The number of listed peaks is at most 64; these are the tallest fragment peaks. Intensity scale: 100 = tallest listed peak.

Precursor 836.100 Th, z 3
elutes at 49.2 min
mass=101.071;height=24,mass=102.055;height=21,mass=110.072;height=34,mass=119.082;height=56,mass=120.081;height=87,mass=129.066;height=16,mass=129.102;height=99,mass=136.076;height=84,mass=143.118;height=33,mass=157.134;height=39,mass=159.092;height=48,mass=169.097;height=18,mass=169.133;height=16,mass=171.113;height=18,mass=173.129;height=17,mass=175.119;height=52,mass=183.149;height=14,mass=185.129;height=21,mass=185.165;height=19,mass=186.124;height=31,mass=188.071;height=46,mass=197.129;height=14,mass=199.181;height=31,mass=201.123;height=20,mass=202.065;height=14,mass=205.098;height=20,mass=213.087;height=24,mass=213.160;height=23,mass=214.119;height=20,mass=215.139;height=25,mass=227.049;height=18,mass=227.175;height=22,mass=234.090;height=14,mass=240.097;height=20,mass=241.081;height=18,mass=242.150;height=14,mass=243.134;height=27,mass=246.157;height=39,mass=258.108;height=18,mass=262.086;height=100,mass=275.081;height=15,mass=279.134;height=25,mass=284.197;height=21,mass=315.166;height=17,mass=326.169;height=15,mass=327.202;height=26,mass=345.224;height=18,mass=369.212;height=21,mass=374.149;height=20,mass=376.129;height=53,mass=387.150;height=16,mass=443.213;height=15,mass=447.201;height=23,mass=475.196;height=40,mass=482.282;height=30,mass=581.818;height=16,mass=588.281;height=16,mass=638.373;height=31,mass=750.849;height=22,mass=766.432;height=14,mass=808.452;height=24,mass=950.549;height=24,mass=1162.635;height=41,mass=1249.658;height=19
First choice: TC(+57.02)NVLVALEEQSPDIAQGVHVAR
Conf.: 90%
Not ruled out: -
Formula: C106H176N32O36S
Theoretical neutral mass: 2505.2646 Da
Matched intensity: 39%
Bond coverage: 13 of 22
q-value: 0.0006
Order not fixed by the main ion series: T1-C2, V6-Q11, P13-D14, I15-A16, G18-V19
Peak identities:
m/z 175.119: y1+ +R
m/z 246.157: y2+ +A
m/z 345.224: y3+ +V
m/z 482.282: y4+ +H
m/z 638.373: y6+ +GV
m/z 766.432: y7+ +Q
m/z 950.549: y9+ +IA
m/z 1162.635: y11+ +PD
m/z 581.818: y11++
m/z 1249.658: y12+ +S
m/z 262.086: b2+ +TC(+57.02)
m/z 376.129: b3+ +N
m/z 475.196: b4+ +V
m/z 588.281: b5+ +L
m/z 234.090: a2+
m/z 447.201: a4+
m/z 284.197: internal LVA
m/z 326.169: internal PDI
m/z 327.202: internal NVL
m/z 374.149: internal C(+57.02)NV
m/z 387.150: internal EEQ
m/z 443.213: internal ALEE
m/z 101.071: Q immonium
m/z 102.055: E immonium
m/z 110.072: H immonium

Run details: Species of origin: Macrostomum lignano. Conditions of this sample: strain: DV1. Peptides were generated by digestion with trypsin. Note that the data were acquired on Q Exactive with HCD fragmentation.